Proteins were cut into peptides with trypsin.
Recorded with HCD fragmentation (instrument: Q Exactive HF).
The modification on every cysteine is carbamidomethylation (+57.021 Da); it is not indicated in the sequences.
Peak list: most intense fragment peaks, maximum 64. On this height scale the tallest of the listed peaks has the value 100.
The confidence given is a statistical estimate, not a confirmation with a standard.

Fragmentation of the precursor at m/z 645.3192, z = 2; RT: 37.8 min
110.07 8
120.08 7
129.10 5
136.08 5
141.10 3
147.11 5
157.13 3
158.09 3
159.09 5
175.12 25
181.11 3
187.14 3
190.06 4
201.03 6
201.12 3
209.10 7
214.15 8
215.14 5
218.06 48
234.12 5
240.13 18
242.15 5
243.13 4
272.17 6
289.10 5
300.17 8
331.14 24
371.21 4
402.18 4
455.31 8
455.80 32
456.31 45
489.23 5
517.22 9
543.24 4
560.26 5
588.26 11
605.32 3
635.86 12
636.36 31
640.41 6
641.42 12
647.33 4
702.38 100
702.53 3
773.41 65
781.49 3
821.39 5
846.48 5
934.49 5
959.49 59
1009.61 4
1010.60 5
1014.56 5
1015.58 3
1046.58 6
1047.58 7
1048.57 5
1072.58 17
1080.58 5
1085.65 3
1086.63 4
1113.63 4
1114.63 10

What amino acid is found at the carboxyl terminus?
R = arginine.

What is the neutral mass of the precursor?
By the relation M = (m/z − 1.00728) × 2, M is 1288.624 Da.

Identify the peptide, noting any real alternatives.
GCLWAPSTIER - 99%

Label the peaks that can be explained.
y1 (175.12), y5 (605.32), y6 (702.38), y7 (773.41), y8 (959.49), y9 (1072.58), b2 (218.06), b3 (331.14), b4 (517.22), b5 (588.26), y1-NH3 (158.09), a2 (190.06), a4 (489.23), a5 (560.26), int TI-CO (187.14), int TI (215.14), int IE (243.13), int LW-CO (272.17), int LW (300.17), int LWA (371.21), imm. W (159.09)